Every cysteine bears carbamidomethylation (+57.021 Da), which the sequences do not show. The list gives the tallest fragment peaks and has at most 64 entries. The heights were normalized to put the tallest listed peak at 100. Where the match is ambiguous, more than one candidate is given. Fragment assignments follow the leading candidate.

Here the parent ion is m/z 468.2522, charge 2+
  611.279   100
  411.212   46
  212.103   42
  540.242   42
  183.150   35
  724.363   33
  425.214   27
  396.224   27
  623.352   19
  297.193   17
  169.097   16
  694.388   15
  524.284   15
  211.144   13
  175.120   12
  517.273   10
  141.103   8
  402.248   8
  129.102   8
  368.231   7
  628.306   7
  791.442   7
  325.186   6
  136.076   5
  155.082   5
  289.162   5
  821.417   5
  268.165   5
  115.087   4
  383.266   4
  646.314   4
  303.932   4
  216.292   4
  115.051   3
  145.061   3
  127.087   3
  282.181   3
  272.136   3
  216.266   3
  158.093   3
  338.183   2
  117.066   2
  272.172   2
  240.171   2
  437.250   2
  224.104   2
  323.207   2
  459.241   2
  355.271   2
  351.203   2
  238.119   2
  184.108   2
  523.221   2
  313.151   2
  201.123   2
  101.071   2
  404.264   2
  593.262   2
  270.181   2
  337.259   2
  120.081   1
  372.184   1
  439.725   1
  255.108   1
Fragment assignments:
ion	m/z
a2	117.07
imm(Y)	136.08
b2	145.06
y1-NH3	158.09
y1	175.12
b3-H2O	224.10
b4	313.15
y7^2	396.22
y3	437.25
precursor-H2O^2	459.24
y4	524.28
y5	623.35
y6	694.39
y7	791.44
Candidates, best first:
  GSPAVSYVR	almost certain
Theoretical neutral mass: 934.4872 Da
Share of listed intensity explained: 19%
Bonds covered: 6 of 8
From protein: Mucin-2 (Fcgbp, E9Q9C6)
Protein's organism: Mus musculus
Neutral mass: 934.490 Da
Probable second peptide in the scan: GGPLADSYR/2 at m/z 468.23, with b2 115.05, b3 212.10, b4 325.19, y2 338.18, y3 425.21, y4 540.24, y5 611.28, y6 724.36, y7 821.42

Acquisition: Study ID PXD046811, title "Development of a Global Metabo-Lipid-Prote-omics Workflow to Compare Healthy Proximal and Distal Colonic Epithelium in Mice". The biological material was derived from Mus musculus. The protease here was trypsin. Fragmentation by HCD; spectra measured on Q Exactive HF-X.